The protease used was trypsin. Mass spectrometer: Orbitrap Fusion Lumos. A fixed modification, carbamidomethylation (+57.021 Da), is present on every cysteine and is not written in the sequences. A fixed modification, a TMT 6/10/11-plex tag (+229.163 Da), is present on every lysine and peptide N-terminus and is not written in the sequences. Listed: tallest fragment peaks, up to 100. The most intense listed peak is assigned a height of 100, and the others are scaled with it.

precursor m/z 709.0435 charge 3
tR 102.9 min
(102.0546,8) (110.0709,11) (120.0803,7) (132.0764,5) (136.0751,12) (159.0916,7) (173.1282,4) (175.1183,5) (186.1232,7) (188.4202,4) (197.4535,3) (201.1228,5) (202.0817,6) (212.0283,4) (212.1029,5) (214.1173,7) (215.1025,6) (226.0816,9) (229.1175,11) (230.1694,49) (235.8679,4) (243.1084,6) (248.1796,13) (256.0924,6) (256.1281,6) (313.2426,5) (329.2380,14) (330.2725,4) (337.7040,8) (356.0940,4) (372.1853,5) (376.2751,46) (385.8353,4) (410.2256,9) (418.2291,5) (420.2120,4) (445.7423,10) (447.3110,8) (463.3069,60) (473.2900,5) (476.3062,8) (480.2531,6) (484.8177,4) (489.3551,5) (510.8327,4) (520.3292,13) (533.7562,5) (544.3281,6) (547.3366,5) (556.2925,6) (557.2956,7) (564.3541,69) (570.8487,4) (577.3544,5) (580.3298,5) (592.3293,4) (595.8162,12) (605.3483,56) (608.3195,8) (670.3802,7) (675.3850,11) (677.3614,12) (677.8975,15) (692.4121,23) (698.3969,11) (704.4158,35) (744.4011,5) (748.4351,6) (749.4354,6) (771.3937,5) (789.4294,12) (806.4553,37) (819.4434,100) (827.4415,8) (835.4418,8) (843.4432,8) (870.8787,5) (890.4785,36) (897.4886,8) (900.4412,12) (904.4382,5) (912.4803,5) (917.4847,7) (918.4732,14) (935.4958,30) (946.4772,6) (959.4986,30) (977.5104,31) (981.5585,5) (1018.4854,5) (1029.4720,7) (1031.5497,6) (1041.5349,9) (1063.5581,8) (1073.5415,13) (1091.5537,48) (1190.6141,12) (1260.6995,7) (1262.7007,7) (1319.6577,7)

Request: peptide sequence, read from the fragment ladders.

From precursor m/z 709.0435 and charge 3+, the neutral mass comes to 2124.109 Da.

The y-ion series, read from the C-terminus, with a start of 19.018 (water plus a proton):
y1 376.2751: +357.2573 = K(+229.16)
y2 463.3069: +87.0318 = S
y3 564.3541: +101.0472 = T
y4 692.4121: +128.0580 = Q
y5 806.4553: +114.0432 = N
y6 935.4958: +129.0405 = E
How far from the last y ion to MH+? 1189.62 = residues not identified by this step

Starting from a proton (1.007), the b series reads from the N-terminus:
b1 329.2380: +328.2307 = V with the terminal +229.16
b2 476.3062: +147.0682 = F
b3 605.3483: +129.0421 = E
b4 704.4158: +99.0675 = V
b5 819.4434: +115.0276 = D
b6 890.4785: +71.0351 = A
b7 977.5104: +87.0319 = S
b8 1091.5537: +114.0433 = N
b9 1190.6141: +99.0604 = V
b10 1319.6577: +129.0436 = E

Peptide: VFEVDASNVENQTSK | calculated mass: 2124.110 Da.

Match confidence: 99%
Peak labels: 819.4434 [b5], 564.3541 [y3], 463.3069 [y2], 605.3483 [b3], 230.1694 [tag ion], 1091.5537 [b8], 376.2751 [y1], 806.4553 [y5], 890.4785 [b6], 704.4158 [b4], 977.5104 [b7], 935.4958 [y6], 959.4986 [b7-H2O], 692.4121 [y4], 329.2380 [b1], 918.4732 [y6-NH3], 1073.5415 [b8-H2O], 789.4294 [y5-NH3], 1190.6141 [b9], 229.1175 [internal EV], 675.3850 [y4-NH3], 102.0546 [immonium E], 476.3062 [b2], 1063.5581 [a8], 337.7040 [y4-H2O 2+], 1319.6577 [b10], 186.1232 [internal NV-CO], 214.1173 [internal NV], 917.4847 [y6-H2O], 120.0803 [immonium F], 243.1084 [internal NQ], 202.0817 [internal SN], 215.1025 [internal VD], 372.1853 [internal ASNV], 201.1228 [internal EV-CO], 577.3544 [a3]